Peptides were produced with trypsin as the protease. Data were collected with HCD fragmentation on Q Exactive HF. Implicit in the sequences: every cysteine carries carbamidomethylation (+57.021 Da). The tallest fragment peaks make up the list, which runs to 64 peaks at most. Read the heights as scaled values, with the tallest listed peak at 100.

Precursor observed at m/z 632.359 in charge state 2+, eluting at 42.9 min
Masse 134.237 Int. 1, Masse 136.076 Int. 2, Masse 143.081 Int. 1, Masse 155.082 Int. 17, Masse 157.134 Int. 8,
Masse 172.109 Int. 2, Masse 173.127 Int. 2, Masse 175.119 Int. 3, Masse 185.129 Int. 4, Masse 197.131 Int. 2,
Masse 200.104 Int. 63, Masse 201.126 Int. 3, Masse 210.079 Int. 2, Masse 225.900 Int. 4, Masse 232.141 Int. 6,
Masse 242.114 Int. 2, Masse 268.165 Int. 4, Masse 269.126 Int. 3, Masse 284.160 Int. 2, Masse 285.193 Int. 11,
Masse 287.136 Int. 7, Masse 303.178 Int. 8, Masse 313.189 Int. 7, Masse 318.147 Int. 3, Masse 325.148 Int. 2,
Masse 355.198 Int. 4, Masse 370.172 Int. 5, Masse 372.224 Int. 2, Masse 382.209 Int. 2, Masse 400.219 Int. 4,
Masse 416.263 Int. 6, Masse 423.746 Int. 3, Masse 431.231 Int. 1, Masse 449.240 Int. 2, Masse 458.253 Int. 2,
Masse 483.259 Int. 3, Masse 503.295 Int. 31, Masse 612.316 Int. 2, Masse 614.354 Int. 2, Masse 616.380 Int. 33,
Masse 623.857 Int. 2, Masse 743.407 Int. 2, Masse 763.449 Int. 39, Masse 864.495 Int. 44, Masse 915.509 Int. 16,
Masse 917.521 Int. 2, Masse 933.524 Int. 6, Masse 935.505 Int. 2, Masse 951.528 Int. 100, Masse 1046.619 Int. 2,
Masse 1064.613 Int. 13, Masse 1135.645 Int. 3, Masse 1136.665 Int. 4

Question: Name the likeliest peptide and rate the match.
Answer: {"GAALSTFISLAGR": "near certain, 99%"}

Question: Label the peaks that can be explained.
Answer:
int(AA)	143.081
int(AL-CO)	157.134
a3	172.109
y1	175.119
int(AL)	185.129
b3	200.104
y2	232.141
a4	285.193
y3	303.178
b4	313.189
a5	372.224
b5-H2O	382.209
b5	400.219
y4	416.263
y8-H2O 2+	423.746
int(LSTF)	449.240
b6-H2O	483.259
y5	503.295
y6	616.380
b8-H2O	743.407
y7	763.449
y8	864.495
y9-H2O	933.524
y9	951.528
y10	1064.613
y11	1135.645

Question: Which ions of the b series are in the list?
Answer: b3, b4 and b5.

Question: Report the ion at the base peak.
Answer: At m/z 951.528: y9, corresponding to the last 9 residues (STFISLAGR), charge 1+.